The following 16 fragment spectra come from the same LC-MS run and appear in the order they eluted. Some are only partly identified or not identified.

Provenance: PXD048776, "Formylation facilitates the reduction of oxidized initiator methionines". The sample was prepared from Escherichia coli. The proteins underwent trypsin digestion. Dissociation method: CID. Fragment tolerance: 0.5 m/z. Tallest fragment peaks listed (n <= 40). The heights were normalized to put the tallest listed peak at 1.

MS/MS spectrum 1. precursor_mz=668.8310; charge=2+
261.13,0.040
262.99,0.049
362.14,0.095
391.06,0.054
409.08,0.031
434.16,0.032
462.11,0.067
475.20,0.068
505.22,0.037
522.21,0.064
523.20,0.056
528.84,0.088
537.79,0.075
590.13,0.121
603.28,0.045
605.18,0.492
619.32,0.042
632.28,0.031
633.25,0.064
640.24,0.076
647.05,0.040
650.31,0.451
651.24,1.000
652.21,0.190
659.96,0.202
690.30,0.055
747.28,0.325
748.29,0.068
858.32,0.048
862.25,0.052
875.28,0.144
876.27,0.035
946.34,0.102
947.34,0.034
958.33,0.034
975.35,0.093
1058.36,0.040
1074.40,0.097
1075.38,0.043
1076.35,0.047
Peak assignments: 261.13 = y2, 362.14 = y3, 475.20 = y4, 603.28 = y5, 690.30 = y6, 747.28 = y7, 875.28 = y8, 946.34 = y9, 1074.40 = y10, 537.79 = y10++, 262.99 = b2, 391.06 = b3, 462.11 = b4, 590.13 = b5, 647.05 = b6, 862.25 = b8, 975.35 = b9, 1076.35 = b10, 858.32 = y8-NH3, 528.84 = y10-H2O++, 958.33 = b9-NH3, 1058.36 = b10-H2O, 434.16 = a4, 659.96 = p-H2O++, 748.29 = y7 13C, 876.27 = y8 13C, 1075.38 = y10 13C
Proposed sequence: VM[Dioxidation]QAQGSQLTNK 90%
Molecular formula: C53H93N17O21S; Precursor error: +1.6 ppm; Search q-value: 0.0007; Observed mass: 1335.647 Da

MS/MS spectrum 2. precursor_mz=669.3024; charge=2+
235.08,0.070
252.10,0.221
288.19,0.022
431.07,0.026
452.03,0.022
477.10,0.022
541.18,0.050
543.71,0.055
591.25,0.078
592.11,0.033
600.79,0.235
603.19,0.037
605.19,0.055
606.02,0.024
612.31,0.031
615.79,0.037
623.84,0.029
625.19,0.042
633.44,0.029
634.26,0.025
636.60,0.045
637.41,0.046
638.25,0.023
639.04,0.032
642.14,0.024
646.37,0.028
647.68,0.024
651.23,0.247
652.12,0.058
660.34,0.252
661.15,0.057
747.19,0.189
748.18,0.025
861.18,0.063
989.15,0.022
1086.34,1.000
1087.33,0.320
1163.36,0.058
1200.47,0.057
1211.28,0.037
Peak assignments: 747.19 = y6, 861.18 = y7, 431.07 = y7++, 1086.34 = y9, 543.71 = y9++, 1200.47 = y10, 600.79 = y10++, 252.10 = b2, 477.10 = b4, 591.25 = b5, 1163.36 = b10, 235.08 = b2-NH3, 660.34 = p-H2O++, 592.11 = b5 13C, 748.18 = y6 13C, 1087.33 = y9 13C
Proposed sequence: HNPQNPSW[Oxidation]ADR 35% / HNPQNP[Oxidation]SWADR 35% / something unlisted 30%
The site of the modification is ambiguous.
Observed mass: 1336.590 Da

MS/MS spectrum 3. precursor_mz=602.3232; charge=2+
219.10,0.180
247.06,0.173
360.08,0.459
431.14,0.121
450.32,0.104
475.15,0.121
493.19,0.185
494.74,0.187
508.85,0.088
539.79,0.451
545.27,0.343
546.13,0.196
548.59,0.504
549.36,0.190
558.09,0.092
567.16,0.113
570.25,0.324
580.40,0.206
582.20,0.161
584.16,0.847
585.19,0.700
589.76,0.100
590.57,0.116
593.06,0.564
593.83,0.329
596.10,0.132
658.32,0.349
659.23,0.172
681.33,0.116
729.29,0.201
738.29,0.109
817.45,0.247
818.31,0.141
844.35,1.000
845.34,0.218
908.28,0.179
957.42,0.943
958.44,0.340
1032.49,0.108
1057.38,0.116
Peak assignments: 431.14 = y4, 545.27 = y5, 658.32 = y6, 729.29 = y7, 844.35 = y8, 957.42 = y9, 247.06 = b2, 475.15 = b4, 1057.38 = b10, 219.10 = a2, 360.08 = y3 or b3, 593.06 = p-H2O++, 845.34 = y8 13C
Proposed sequence: M[Oxidation]VIN[Deamidated]ALNANVK 98%
Molecular formula: C51H90N14O17S; Precursor error: -0.9 ppm; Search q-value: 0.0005; Observed mass: 1202.632 Da

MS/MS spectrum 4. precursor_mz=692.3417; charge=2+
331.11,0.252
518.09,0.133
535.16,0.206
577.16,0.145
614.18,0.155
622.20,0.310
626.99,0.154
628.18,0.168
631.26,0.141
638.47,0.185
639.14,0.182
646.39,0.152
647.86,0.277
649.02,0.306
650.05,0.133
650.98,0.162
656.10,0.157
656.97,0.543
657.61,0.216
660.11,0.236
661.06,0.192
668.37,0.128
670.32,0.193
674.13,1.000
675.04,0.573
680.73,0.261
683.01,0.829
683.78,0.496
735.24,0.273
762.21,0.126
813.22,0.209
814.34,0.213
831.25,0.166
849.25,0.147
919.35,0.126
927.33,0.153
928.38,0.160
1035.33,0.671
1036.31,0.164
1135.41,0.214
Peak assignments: 535.16 = y4, 622.20 = y5, 735.24 = y6, 919.35 = y8, 1135.41 = y10, 762.21 = b7, 849.25 = b8, 1035.33 = b10, 331.11 = y2-H2O, 631.26 = b6-H2O, 518.09 = b5-H2O or y4-NH3, 831.25 = b8-H2O or y7-NH3, 683.01 = p-H2O++, 1036.31 = b10 13C
Proposed sequence: TFSEAIISGEW[Oxidation]K 55% / something unlisted 45%
Observed mass: 1382.669 Da

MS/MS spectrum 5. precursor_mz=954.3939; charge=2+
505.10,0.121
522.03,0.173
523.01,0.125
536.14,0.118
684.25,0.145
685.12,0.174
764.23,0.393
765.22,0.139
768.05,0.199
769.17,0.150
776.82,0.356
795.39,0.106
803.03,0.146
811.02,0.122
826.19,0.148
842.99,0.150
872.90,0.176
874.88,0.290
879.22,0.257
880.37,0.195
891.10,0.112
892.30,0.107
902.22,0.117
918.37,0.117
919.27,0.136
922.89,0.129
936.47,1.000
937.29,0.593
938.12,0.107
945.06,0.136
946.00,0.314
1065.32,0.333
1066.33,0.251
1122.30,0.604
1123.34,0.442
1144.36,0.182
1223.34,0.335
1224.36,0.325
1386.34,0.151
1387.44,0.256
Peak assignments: 536.14 = y5, 764.23 = y7, 879.22 = y8, 1065.32 = y10, 1122.30 = y11, 1223.34 = y12, 1386.34 = y13, 522.03 = b4, 685.12 = b5, 1144.36 = b10, 768.05 = b6-H2O, 826.19 = b7-NH3, 945.06 = p-H2O++, 765.22 = y7 13C, 1066.33 = y10 13C, 1123.34 = y11 13C, 1224.36 = y12 13C
Proposed sequence: WGYDYTGN[Deamidated]ADNNANFGK 50% / WGYDYTGNADNN[Deamidated]ANFGK 20% / WGYDYTGNADN[Deamidated]NANFGK 10% / something unlisted 20%
The site of the modification is ambiguous.
Observed mass: 1906.773 Da

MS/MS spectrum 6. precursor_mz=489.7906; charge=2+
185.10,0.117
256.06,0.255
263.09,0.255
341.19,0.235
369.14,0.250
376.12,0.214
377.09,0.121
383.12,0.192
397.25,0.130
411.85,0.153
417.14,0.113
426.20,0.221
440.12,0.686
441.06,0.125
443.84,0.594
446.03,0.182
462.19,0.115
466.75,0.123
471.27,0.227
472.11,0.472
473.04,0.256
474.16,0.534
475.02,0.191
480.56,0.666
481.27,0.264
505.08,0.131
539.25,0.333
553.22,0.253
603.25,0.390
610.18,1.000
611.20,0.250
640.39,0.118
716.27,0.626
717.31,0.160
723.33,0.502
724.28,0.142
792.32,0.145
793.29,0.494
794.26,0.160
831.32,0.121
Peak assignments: 383.12 = y4, 440.12 = y5, 553.22 = y6, 610.18 = y7, 723.33 = y8, 411.85 = y9++, 256.06 = b3, 369.14 = b4, 426.20 = b5, 539.25 = b6, 341.19 = a4, 480.56 = p-H2O++, 441.06 = y5 13C, 611.20 = y7 13C, 724.28 = y8 13C
Proposed sequence: VGVIGIGGLGH 99%
Molecular formula: C44H75N13O12; Precursor error: +0.8 ppm; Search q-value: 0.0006; Observed mass: 977.567 Da

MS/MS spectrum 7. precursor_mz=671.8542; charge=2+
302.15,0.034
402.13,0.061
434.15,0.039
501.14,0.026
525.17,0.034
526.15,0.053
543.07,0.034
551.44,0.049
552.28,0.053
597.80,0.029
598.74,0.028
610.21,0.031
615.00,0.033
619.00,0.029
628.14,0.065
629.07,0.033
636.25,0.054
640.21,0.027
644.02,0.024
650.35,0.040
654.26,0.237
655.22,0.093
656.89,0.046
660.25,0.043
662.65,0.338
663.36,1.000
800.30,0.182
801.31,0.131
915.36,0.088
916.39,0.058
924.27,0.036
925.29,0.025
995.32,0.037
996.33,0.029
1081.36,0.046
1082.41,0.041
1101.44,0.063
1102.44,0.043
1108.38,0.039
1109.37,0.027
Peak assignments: -
Proposed sequence: no peptide assigned
Observed mass: 1341.694 Da

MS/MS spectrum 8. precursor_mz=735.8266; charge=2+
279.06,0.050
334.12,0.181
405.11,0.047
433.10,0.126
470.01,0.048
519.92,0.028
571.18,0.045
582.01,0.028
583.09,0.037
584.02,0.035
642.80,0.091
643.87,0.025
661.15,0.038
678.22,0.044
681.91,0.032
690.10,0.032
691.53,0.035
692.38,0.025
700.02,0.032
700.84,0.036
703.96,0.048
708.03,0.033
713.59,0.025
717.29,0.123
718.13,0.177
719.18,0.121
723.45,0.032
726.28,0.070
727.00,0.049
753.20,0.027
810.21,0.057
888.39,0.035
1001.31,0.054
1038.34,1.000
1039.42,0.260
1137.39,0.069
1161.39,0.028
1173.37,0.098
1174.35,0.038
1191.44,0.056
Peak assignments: 470.01 = y3, 583.09 = y4, 753.20 = y6, 810.21 = y7, 1038.34 = y9, 1137.39 = y10, 642.80 = y11++, 334.12 = b3, 433.10 = b4, 661.15 = b6, 718.13 = b7, 888.39 = b9, 1001.31 = b10, 1161.39 = b11, 405.11 = a4, 1039.42 = y9 13C
Proposed sequence: DAM[Oxidation]VPMGGLLC[Carbamidomethyl]M[Dioxidation]K 90%
Molecular formula: C59H103N15O20S4; Precursor error: -0.0 ppm; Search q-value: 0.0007; Observed mass: 1469.639 Da

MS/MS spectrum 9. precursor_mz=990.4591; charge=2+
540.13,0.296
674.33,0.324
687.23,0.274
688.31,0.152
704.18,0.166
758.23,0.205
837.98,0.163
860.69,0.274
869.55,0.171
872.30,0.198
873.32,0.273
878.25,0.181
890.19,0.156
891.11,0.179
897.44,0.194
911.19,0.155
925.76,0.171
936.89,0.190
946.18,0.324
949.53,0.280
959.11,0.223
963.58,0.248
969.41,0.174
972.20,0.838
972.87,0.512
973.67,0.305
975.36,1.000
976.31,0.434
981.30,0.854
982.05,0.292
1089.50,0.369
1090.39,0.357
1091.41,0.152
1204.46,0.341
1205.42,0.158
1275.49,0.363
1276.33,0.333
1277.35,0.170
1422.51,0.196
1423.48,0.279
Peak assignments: 674.33 = y6, 878.25 = y8, 975.36 = y9, 1089.50 = y10, 1204.46 = y11, 1275.49 = y12, 1422.51 = y13, 925.76 = y16++, 704.18 = b5, 890.19 = b7, 540.13 = b4-NH3, 687.23 = b5-NH3, 758.23 = b6-NH3, 872.30 = b7-H2O, 873.32 = b7-NH3, 981.30 = p-H2O++, 688.31 = b5-NH3 13C, 976.31 = y9 13C, 1205.42 = y11 13C, 1276.33 = y12 13C
Proposed sequence: QNQWFADNPGM[Oxidation]SELGLR selected as M+1 90% / QNQWFADNP[Oxidation]GMSELGLR selected as M+1 10%
The site of the modification is ambiguous.
Molecular formula: C85H127N25O28S; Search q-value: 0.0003; Observed mass: 1978.904 Da (M+1 peak)

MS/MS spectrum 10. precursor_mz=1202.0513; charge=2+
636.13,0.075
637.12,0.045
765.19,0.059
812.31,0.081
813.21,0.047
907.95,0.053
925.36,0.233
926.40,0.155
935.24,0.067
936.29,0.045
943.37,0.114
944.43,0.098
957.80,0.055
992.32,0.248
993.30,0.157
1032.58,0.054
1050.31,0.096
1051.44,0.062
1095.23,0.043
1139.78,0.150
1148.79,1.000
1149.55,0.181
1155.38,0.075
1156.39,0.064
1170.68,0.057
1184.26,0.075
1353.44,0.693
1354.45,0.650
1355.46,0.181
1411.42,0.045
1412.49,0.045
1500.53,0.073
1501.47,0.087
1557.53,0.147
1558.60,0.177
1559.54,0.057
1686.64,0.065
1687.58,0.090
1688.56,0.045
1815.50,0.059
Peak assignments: -
Proposed sequence: no peptide assigned
Observed mass: 2402.088 Da

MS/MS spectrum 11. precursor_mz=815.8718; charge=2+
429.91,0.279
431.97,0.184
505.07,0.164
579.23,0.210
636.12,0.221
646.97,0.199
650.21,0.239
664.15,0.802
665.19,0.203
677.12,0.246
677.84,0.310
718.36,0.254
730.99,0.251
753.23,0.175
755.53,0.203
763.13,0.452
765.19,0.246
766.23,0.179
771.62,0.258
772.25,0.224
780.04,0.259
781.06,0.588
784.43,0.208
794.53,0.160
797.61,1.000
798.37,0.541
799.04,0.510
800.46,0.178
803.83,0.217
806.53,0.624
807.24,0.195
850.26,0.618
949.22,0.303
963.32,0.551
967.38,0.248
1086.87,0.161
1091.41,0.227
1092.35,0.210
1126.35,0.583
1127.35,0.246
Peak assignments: 664.15 = y6, 850.26 = y7, 963.32 = y8, 1126.35 = y9, 730.99 = y13++, 505.07 = b6, 967.38 = b9, 650.21 = b7-H2O, 806.53 = p-H2O++, 665.19 = y6 13C, 1127.35 = y9 13C
Proposed sequence: GLGGGYYLWN[Deamidated]DATDK 75% / something unlisted 25%
Observed mass: 1629.729 Da

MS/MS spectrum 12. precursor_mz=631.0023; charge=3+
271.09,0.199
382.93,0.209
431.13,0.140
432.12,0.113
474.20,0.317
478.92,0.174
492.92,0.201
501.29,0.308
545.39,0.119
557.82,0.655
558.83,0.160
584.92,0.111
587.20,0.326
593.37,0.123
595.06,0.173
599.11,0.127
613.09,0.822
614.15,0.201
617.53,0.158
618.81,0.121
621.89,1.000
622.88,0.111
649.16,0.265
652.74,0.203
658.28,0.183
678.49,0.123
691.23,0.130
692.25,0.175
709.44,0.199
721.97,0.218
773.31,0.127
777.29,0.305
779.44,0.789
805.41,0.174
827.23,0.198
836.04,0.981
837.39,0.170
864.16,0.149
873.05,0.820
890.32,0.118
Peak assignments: 474.20 = y4, 587.20 = y5, 658.28 = y6, 501.29 = y10++, 557.82 = y11++, 593.37 = y12++, 621.89 = y13++, 678.49 = y14++, 721.97 = y15++, 779.44 = y16++, 836.04 = y17++, 649.16 = b6, 777.29 = b8, 890.32 = b9, 617.53 = b13++, 652.74 = b14++, 709.44 = b15++, 773.31 = b16++, 837.39 = b17++, 873.05 = b18++, 431.13 = b4-H2O
Proposed sequence: GYIN[Deamidated]SLGALTGGQALQQAK 95%
Molecular formula: C82H135N23O28; Precursor error: +0.2 ppm; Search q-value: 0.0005; Observed mass: 1889.985 Da

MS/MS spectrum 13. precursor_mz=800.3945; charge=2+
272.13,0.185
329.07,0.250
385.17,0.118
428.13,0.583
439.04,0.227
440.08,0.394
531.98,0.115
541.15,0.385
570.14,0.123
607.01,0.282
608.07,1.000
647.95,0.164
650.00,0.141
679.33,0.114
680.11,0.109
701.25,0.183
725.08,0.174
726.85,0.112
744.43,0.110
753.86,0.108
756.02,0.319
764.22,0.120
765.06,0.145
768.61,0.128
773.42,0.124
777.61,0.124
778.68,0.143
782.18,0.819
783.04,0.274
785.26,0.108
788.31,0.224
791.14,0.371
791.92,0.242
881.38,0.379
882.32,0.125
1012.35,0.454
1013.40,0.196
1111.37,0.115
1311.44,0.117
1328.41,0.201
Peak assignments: 272.13 = y2, 679.33 = y5, 881.38 = y7, 1012.35 = y8, 1111.37 = y9, 1328.41 = b12, 647.95 = y11-H2O++, 570.14 = b6-H2O, 701.25 = b7-H2O, 1311.44 = b12-NH3, 385.17 = y3 or b4-NH3, 791.14 = p-H2O++, 882.32 = y7 13C, 1013.40 = y8 13C
Proposed sequence: VTSNSVMN[Deamidated]SFFIPR 95%
Molecular formula: C71H110N18O22S; Precursor error: -1.1 ppm; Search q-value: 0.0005; Observed mass: 1598.774 Da

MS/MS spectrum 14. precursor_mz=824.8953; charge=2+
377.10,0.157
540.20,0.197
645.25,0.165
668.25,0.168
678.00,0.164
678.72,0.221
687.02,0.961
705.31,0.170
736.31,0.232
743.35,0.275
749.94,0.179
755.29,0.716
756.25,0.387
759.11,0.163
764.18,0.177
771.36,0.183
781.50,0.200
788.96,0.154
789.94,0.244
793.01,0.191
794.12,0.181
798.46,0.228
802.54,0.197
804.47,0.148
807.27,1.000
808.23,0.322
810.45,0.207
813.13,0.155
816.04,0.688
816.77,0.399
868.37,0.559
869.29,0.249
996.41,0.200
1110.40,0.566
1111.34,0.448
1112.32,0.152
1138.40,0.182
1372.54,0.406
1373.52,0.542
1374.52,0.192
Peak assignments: 377.10 = y3, 540.20 = y4, 668.25 = y5, 755.29 = y6, 868.37 = y7, 996.41 = y8, 1110.40 = y9, 1372.54 = y11, 687.02 = y11++, 743.35 = y12++, 1373.52 = b11, 764.18 = b6-NH3, 816.04 = p-H2O++, 816.77 = p-NH3++, 756.25 = y6 13C, 869.29 = y7 13C, 1111.34 = y9 13C, 1374.52 = b11 13C
Proposed sequence: YLN[Deamidated]FNQLSQYTEK 70% / YLNFN[Deamidated]QLSQYTEK 25%
The site of the modification is ambiguous.
Observed mass: 1647.776 Da

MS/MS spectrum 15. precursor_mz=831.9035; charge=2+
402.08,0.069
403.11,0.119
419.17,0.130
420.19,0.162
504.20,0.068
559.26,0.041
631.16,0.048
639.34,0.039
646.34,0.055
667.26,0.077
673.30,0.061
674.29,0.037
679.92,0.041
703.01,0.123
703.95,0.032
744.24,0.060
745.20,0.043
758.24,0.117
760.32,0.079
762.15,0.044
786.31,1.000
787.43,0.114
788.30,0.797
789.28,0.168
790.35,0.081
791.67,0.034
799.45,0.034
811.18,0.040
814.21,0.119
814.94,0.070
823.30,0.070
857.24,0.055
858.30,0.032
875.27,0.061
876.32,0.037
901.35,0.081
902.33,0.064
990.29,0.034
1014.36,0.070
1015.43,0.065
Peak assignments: 559.26 = y4, 673.30 = y6, 788.30 = y7, 901.35 = y8, 1014.36 = y9, 703.01 = y13++, 762.15 = b7, 875.27 = b8, 990.29 = b9, 758.24 = y14-H2O++, 631.16 = b6-H2O, 744.24 = b7-H2O, 857.24 = b8-H2O, 789.28 = y7 13C, 858.30 = b8-H2O 13C, 876.32 = b8 13C
Proposed sequence: EEFGGELIDGGPW[Oxidation]LK 30% / EEFGGELIDGGP[Oxidation]WLK 5% / something unlisted 65%
The site of the modification is ambiguous.
Observed mass: 1661.792 Da

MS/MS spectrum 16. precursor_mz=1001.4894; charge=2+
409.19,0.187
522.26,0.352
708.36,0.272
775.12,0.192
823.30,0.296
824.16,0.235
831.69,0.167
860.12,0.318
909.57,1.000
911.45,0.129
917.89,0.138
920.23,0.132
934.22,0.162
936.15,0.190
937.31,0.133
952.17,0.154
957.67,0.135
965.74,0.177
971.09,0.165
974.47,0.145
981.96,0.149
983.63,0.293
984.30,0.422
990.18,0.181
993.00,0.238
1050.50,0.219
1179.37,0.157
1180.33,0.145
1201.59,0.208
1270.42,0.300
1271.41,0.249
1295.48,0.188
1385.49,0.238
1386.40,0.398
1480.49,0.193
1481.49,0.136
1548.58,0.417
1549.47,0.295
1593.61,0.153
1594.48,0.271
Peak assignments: 409.19 = y3, 522.26 = y4, 708.36 = y5, 823.30 = y6, 1050.50 = y8, 1270.42 = y10, 1385.49 = y11, 1548.58 = y12, 775.12 = y12++, 860.12 = y14++, 909.57 = y15++, 952.17 = b9, 1179.37 = b11, 1480.49 = b13, 1593.61 = b14, 934.22 = b9-H2O, 936.15 = y7 or y16-H2O++, 1180.33 = b11 13C, 1271.41 = y10 13C, 1481.49 = b13 13C, 1549.47 = y12 13C
Proposed sequence: LAVGLYDGM[Dioxidation]NLDWLAYR 90%
Molecular formula: C91H136N22O27S; Precursor error: -1.2 ppm; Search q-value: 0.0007; Observed mass: 2000.964 Da